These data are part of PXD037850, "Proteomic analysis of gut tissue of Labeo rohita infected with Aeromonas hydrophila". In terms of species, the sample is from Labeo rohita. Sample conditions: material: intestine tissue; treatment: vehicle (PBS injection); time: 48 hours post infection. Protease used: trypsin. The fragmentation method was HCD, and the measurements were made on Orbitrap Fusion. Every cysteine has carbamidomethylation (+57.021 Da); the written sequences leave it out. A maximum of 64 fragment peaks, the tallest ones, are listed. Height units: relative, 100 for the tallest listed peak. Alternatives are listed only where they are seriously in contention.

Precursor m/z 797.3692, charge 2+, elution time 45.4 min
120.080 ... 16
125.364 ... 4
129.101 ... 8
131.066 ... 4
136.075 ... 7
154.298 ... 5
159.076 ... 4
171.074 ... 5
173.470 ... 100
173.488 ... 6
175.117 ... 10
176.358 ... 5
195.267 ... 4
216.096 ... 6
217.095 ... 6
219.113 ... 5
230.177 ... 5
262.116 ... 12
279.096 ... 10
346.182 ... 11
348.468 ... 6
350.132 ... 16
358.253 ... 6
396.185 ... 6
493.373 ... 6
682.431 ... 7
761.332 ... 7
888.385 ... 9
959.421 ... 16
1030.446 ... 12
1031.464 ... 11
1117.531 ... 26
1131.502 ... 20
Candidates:
* YDALTAAQNANDGNR	confident, 99%
Modified residues: none
Error: +3.7 ppm
Backbone bonds with an ion: 8 of 14
Stretches of unproven order: Y1-D2, Q8-D12, G13-N14
Assignments: 136.08 = immonium Y; 175.12 = y1; 279.10 = b2; 346.18 = y3; 350.13 = b3; 888.39 = y8; 959.42 = y9; 1030.45 = y10; 1131.50 = y11